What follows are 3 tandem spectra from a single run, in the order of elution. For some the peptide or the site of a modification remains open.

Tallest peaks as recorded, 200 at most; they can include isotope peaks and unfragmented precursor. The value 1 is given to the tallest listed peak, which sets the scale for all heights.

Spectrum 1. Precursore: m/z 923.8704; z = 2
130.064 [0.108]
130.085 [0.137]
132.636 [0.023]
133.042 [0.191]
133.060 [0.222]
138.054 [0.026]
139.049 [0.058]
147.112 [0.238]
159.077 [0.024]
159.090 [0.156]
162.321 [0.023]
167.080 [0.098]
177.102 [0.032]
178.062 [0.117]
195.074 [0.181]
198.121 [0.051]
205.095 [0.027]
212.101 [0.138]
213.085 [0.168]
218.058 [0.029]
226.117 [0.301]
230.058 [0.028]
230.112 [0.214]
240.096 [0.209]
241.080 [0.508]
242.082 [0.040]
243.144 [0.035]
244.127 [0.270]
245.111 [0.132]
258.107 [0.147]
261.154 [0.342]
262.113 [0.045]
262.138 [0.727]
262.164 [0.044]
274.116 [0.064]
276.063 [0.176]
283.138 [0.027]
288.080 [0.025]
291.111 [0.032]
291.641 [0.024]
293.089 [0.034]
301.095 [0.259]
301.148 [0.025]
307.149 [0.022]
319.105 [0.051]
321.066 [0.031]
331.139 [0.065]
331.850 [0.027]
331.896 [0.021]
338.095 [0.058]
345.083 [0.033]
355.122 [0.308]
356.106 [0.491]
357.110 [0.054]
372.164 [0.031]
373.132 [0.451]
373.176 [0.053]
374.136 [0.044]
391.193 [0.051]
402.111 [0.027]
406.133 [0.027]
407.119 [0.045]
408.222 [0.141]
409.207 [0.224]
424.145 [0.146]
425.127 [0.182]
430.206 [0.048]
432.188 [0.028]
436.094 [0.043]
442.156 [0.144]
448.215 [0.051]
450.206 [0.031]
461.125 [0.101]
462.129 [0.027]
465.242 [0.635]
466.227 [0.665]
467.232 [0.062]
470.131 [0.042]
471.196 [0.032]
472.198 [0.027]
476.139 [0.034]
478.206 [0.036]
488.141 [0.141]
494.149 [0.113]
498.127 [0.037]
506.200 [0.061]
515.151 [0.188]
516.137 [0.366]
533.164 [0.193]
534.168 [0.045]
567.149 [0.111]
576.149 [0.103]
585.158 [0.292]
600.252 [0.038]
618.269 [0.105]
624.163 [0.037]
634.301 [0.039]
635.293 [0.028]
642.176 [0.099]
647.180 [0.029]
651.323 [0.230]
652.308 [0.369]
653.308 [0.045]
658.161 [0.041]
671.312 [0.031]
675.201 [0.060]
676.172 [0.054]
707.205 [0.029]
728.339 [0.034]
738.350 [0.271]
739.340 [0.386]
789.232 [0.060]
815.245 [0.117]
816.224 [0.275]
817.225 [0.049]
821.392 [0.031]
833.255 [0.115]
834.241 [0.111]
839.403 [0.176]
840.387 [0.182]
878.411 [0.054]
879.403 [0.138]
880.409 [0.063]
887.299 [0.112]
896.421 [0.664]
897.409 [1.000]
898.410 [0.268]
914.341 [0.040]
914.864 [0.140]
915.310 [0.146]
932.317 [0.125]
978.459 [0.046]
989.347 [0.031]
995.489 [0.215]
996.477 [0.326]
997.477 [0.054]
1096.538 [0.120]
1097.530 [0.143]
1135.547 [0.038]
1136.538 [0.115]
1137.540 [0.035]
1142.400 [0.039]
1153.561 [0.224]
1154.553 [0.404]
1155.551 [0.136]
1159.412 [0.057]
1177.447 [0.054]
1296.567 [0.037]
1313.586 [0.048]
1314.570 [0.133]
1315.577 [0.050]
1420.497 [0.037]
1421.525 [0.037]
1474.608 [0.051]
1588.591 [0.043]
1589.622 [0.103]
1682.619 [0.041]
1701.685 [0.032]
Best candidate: QEDC[+57.0215]C[+57.0215]GTVGTSWGFN[+0.9840]K
Certainty: high
Competing matches: -
Theoretical neutral mass: 1845.7298 Da
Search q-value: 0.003
Annotation: 147.112: y1 | 262.138: y2 | 409.207: y3 | 466.227: y4 | 652.308: y5 | 739.340: y6 | 840.387: y7 | 897.409: y8 | 996.477: y9 | 1097.530: y10 | 1154.553: y11 | 1314.570: y12 | 1474.608: y13 | 1589.622: y14 | 258.107: b2 | 373.132: b3 | 533.164: b4 | 130.085: y1-NH3 | 244.127: y2-H2O | 245.111: y2-NH3 | 448.215: y4-H2O | 879.403: y8-H2O | 978.459: y9-H2O | 1136.538: y11-H2O | 1296.567: y12-H2O | 240.096: b2-H2O | 241.080: b2-NH3 | 355.122: b3-H2O | 356.106: b3-NH3 | 515.151: b4-H2O | 516.137: b4-NH3 | 676.172: b5-NH3 | 833.255: b7-H2O | 834.241: b7-NH3 | 932.317: b8-H2O | 989.347: b9-H2O | 1420.497: b13-H2O | 1421.525: b13-NH3 | 1682.619: b15-H2O | 230.112: a2 | 914.864: prec-H2O²⁺ | 159.077: GT internal | 177.102: GF-CO internal | 205.095: GF internal | 218.058: C[+57.0215]G internal | 274.116: SW internal | 276.063: DC[+57.0215] internal | 301.095: C[+57.0215]GT-H2O internal | 319.105: C[+57.0215]GT internal | 321.066: C[+57.0215]C[+57.0215] internal | 331.139: SWG internal | 432.188: GTSW internal | 436.094: DC[+57.0215]C[+57.0215] internal | 478.206: SWGF internal | 506.200: WGFN[+0.9840] internal | 133.042: immonium C(cam) | 159.090: immonium W | 242.082: b2-NH3 M+1 | 357.110: b3-NH3 M+1 | 374.136: b3 M+1 | 467.232: y4 M+1 | 534.168: b4 M+1 | 653.308: y5 M+1 | 880.409: y8-H2O M+1 | 898.410: y8 M+1 | 997.477: y9 M+1 | 1137.540: y11-H2O M+1 | 1155.551: y11 M+1 | 1315.577: y12 M+1

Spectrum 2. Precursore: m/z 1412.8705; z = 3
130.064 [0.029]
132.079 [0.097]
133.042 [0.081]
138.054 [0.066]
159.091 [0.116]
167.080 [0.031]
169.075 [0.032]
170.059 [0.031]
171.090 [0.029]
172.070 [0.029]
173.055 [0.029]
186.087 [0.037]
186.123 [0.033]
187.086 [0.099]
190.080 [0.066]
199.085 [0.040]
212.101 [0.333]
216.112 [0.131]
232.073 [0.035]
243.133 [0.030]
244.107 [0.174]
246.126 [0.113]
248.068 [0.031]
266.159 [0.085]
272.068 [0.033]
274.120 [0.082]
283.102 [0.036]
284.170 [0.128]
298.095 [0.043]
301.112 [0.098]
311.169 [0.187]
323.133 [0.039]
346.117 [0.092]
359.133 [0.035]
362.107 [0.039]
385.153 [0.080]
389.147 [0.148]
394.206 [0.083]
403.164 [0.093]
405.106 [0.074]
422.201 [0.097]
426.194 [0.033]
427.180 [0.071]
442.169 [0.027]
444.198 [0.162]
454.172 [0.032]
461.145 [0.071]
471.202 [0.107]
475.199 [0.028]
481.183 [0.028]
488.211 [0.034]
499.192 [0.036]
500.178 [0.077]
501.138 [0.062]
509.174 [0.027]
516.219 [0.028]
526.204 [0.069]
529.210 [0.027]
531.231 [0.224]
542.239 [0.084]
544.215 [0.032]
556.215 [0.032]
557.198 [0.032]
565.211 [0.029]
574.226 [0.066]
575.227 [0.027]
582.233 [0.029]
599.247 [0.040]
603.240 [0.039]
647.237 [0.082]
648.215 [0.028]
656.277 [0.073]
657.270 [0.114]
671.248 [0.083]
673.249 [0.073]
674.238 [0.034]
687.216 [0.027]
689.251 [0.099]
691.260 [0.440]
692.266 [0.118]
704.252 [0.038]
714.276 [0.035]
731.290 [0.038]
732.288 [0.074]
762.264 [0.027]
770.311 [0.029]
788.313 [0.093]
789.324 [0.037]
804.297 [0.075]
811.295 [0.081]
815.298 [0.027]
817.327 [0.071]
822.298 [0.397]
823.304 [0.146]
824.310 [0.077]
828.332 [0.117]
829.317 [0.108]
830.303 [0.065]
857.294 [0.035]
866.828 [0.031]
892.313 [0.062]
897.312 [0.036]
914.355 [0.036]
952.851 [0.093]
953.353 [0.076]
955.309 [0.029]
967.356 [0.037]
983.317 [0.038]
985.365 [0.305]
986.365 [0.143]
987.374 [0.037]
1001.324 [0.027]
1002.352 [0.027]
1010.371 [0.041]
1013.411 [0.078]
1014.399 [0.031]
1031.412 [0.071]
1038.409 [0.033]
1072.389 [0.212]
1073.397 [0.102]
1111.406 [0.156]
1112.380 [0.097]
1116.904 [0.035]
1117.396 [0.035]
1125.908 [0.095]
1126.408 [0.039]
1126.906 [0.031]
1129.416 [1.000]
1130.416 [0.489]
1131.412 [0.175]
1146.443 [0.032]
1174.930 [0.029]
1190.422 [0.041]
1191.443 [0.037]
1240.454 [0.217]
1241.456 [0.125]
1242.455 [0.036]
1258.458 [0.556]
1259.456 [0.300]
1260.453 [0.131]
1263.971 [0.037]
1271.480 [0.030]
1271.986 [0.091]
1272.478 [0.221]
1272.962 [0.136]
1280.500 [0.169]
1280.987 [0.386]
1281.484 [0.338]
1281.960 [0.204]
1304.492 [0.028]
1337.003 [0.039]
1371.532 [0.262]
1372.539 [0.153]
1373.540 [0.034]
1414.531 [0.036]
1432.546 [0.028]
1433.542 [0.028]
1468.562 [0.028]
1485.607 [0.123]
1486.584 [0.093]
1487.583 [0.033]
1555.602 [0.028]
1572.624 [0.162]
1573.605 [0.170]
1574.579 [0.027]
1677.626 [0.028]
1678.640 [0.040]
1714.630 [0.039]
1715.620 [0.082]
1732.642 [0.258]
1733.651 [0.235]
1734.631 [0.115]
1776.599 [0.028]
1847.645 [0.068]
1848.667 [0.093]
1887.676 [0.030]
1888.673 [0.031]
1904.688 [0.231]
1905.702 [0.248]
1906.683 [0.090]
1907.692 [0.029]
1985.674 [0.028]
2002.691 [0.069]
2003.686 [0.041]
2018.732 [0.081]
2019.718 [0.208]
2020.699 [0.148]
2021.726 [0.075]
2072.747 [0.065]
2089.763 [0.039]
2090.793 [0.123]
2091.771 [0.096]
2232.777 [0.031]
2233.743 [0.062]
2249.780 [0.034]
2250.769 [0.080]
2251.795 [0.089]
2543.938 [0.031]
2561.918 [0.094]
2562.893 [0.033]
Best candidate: GWN[+0.9840]GQC[+57.0215]LDVDEC[+57.0215]LEPNVC[+57.0215]ANGDC[+57.0215]SNLEGSYMC[+57.0215]SC[+57.0215]HK
Certainty: low
Competing matches: GWNGQC[+57.0215]LDVDEC[+57.0215]LEPNVC[+57.0215]AN[+0.9840]GDC[+57.0215]SNLEGSYMC[+57.0215]SC[+57.0215]HK (very low)
The peaks do not settle the modification site.
Annotation, taking the likeliest candidate: 284.170: y2 | 444.198: y3 | 531.231: y4 | 691.260: y5 | 822.298: y6 | 985.365: y7 | 1072.389: y8 | 1129.416: y9 | 565.211: y9²⁺ | 1258.458: y10 | 1371.532: y11 | 1485.607: y12 | 1572.624: y13 | 1732.642: y14 | 866.828: y14²⁺ | 1847.645: y15 | 1904.688: y16 | 952.851: y16²⁺ | 2018.732: y17 | 2089.763: y18 | 2249.780: y19 | 1174.930: y20²⁺ | 1280.500: y22²⁺ | 244.107: b2 | 359.133: b3 | 544.215: b5 | 704.252: b6 | 817.327: b7 | 1031.412: b9 | 1146.443: b10 | 1677.626: b14 | 266.159: y2-H2O | 427.180: y3-NH3 | 673.249: y5-H2O | 674.238: y5-NH3 | 804.297: y6-H2O | 967.356: y7-H2O | 1111.406: y9-H2O | 1112.380: y9-NH3 | 556.215: y9-H2O²⁺ | 1240.454: y10-H2O | 1468.562: y12-NH3 | 1555.602: y13-NH3 | 1714.630: y14-H2O | 1715.620: y14-NH3 | 1887.676: y16-NH3 | 2072.747: y18-NH3 | 2232.777: y19-NH3 | 1116.904: y19-NH3²⁺ | 1271.480: y22-H2O²⁺ | 1271.986: y22-NH3²⁺ | 526.204: b5-H2O | 687.216: b6-NH3 | 914.355: b8-H2O | 1013.411: b9-H2O | 1014.399: b9-NH3 | 216.112: a2 | 516.219: a5 | 172.070: NG internal | 173.055: N[+0.9840]G internal | 186.087: GQ internal | 212.101: PN internal | 232.073: C[+57.0215]A internal | 243.133: LE internal | 246.126: C[+57.0215]L-CO internal | 248.068: C[+57.0215]S internal | 274.120: C[+57.0215]L internal | 298.095: C[+57.0215]H internal | 301.112: N[+0.9840]GQ internal | 311.169: PNV internal | 346.117: GQC[+57.0215] internal | 385.153: EC[+57.0215]L-H2O internal | 389.147: C[+57.0215]LD internal | 403.164: EC[+57.0215]L internal | 405.106: DEC[+57.0215] internal | 461.145: N[+0.9840]GQC[+57.0215] internal | 471.202: PNVC[+57.0215] internal | 488.211: C[+57.0215]LDV internal | 542.239: PNVC[+57.0215]A internal | 656.277: PNVC[+57.0215]AN internal | 133.042: immonium C(cam) | 159.091: immonium W | 692.266: y5 M+1 | 823.304: y6 M+1 | 824.310: y6 M+2 | 953.353: y16²⁺ M+1 | 986.365: y7 M+1 | 987.374: y7 M+2 | 1073.397: y8 M+1 | 1117.396: y19-NH3²⁺ M+1 | 1130.416: y9 M+1 | 1131.412: y9 M+2 | 1241.456: y10-H2O M+1 | 1242.455: y10-H2O M+2 | 1259.456: y10 M+1 | 1260.453: y10 M+2 | 1272.478: y22-NH3²⁺ M+1 | 1372.539: y11 M+1 | 1373.540: y11 M+2 | 1678.640: b14 M+1 | 1733.651: y14 M+1 | 1888.673: y16-NH3 M+1 | 1905.702: y16 M+1 | 2250.769: y19 M+1

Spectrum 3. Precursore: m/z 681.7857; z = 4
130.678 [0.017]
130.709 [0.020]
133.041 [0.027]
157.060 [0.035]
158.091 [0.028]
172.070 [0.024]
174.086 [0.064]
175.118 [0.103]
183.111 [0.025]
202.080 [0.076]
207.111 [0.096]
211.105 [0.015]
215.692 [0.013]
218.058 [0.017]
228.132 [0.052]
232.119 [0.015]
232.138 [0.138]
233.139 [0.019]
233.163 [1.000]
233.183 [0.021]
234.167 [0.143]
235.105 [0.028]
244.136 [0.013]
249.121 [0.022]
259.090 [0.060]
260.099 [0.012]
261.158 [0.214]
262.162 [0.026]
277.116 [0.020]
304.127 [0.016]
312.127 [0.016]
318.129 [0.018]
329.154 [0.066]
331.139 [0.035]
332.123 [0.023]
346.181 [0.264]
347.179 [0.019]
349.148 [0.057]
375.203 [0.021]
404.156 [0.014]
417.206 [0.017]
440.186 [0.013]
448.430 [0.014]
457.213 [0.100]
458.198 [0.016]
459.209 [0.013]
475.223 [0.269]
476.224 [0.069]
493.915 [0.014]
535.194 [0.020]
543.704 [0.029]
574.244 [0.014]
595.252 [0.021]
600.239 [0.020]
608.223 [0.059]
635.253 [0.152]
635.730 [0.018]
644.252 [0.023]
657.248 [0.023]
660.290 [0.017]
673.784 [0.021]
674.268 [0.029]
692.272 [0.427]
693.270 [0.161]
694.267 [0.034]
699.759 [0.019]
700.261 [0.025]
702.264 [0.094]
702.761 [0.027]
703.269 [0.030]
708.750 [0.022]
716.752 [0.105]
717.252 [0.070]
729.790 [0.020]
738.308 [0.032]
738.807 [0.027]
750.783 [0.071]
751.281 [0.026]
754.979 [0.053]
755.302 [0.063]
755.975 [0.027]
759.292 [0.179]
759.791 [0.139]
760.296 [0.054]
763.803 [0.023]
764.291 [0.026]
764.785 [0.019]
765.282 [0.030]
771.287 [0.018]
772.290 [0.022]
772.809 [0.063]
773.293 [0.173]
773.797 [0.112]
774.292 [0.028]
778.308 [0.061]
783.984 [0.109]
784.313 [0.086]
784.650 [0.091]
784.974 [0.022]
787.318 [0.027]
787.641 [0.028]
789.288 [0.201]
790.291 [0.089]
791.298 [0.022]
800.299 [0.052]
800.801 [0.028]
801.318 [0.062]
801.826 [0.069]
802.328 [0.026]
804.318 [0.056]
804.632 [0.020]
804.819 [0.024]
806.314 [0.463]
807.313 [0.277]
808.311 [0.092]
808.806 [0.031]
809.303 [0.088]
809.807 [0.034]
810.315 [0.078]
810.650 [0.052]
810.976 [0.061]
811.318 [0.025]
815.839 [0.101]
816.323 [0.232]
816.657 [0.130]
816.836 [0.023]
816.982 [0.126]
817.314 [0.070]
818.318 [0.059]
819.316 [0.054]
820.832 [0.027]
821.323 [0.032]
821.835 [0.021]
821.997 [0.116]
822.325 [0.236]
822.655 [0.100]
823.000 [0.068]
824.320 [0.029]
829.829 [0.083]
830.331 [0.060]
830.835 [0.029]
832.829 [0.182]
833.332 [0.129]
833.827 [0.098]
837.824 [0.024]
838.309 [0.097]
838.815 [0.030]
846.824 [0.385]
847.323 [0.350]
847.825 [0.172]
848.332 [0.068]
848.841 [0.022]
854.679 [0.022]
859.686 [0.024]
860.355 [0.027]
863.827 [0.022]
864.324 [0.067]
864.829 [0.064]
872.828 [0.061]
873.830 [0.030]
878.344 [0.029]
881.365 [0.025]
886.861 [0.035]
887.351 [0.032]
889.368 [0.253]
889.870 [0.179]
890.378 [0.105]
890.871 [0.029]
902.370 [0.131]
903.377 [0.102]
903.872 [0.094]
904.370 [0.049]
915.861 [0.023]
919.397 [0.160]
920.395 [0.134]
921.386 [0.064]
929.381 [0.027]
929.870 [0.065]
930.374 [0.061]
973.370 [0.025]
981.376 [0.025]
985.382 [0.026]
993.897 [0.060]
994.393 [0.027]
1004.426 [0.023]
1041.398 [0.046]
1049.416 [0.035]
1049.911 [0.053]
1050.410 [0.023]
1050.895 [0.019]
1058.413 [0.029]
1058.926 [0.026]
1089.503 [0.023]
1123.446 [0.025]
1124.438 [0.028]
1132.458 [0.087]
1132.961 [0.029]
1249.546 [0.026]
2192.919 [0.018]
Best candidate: FLNSFEELQAEEC[+57.0215]GILNGC[+57.0215]ENGR with a calcium ion in place of two protons (+37.947 Da); the site is not settled
Certainty: high
Competing matches: -
Annotation: 175.118: y1 | 232.138: y2 | 346.181: y3 | 475.223: y4 | 635.253: y5 | 318.129: y5²⁺ | 692.272: y6 | 806.314: y7 | 919.397: y8 | 1089.503: y10 | 1249.546: y11 | 773.293: y13²⁺ | 872.828: y15²⁺ | 929.381: y16²⁺ | 993.897: y17²⁺ | 1058.413: y18²⁺ | 261.158: b2 | 375.203: b3 | 158.091: y1-NH3 | 329.154: y3-NH3 | 457.213: y4-H2O | 458.198: y4-NH3 | 674.268: y6-H2O | 789.288: y7-NH3 | 902.370: y8-NH3 | 800.299: y14-NH3²⁺ | 863.827: y15-H2O²⁺ | 864.324: y15-NH3²⁺ | 985.382: y17-NH3²⁺ | 1049.416: y18-H2O²⁺ | 1049.911: y18-NH3²⁺ | 1123.446: y19-NH3²⁺ | 233.163: a2 | 172.070: NG internal | 174.086: NS-CO internal | 202.080: NS internal | 207.111: SF-CO internal | 218.058: C[+57.0215]G internal | 228.132: LN internal | 235.105: SF internal | 249.121: FE-CO internal | 259.090: EE internal | 277.116: FE internal | 331.139: C[+57.0215]GI internal | 349.148: NSF internal | 133.041: immonium C(cam) | 233.139: y2 M+1 | 234.167: a2 M+1 | 262.162: b2 M+1 | 476.224: y4 M+1 | 693.270: y6 M+1 | 694.267: y6 M+2 | 773.797: y13²⁺ M+1 | 774.292: y13²⁺ M+2 | 790.291: y7-NH3 M+1 | 791.298: y7-NH3 M+2 | 800.801: y14-NH3²⁺ M+1 | 807.313: y7 M+1 | 808.311: y7 M+2 | 864.829: y15-NH3²⁺ M+1 | 903.377: y8-NH3 M+1 | 920.395: y8 M+1 | 994.393: y17²⁺ M+1 | 1050.410: y18-NH3²⁺ M+1

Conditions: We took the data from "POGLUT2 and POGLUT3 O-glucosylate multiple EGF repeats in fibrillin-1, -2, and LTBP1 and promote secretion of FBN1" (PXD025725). The material is from Homo sapiens. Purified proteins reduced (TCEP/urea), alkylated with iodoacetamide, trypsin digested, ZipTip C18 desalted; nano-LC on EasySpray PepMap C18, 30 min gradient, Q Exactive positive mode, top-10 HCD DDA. Sample conditions: strain: HEK293T; material: recombinant protein purified from conditioned medium; genotype: wild type; protein: LTBP1. enzyme=trypsin. Setup: Q Exactive, HCD.